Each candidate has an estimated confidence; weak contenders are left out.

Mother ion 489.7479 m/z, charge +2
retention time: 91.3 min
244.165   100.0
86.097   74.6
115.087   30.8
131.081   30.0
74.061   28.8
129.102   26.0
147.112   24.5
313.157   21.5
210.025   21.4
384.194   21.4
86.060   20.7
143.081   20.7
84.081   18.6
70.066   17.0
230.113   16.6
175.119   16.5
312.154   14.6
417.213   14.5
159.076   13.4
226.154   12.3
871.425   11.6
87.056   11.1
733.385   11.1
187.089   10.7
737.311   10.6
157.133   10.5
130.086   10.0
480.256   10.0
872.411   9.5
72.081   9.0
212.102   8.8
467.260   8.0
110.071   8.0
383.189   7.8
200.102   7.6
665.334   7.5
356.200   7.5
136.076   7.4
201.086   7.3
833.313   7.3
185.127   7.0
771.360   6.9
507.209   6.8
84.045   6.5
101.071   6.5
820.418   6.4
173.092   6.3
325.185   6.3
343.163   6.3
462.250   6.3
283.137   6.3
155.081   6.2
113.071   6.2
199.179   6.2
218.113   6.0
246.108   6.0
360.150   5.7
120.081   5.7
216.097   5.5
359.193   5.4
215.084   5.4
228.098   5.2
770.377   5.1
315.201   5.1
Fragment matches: y2 = 244.17 | immonium L/I = 86.10 | a1 = 131.08 | immonium T = 74.06 | y1-H2O = 129.10 | y1 = 147.11 | immonium K-NH3 = 84.08 | immonium P = 70.07 | b1 = 159.08 | y2-H2O = 226.15 | immonium N = 87.06 | y6 = 733.39 | y1-NH3 = 130.09 | y7 = 820.42 | a2 = 218.11 | b2 = 246.11 | b3 = 360.15 | immonium F = 120.08 | y3 = 359.19 | b2-H2O = 228.10
Peptide candidates: {"[+57.0215]-TSNFIDPK": 0.70, "[+57.0215]-TSNFLDPK": 0.15}
Leucine and isoleucine cannot be told apart here.
Observed mass: 977.481 Da

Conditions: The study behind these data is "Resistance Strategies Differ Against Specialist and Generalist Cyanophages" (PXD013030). Conditions of this sample: organism: Synechococcus; treatment: cyanophage infection. enzyme=trypsin. The peptide ions were fragmented by HCD; the mass spectrometer was Q Exactive.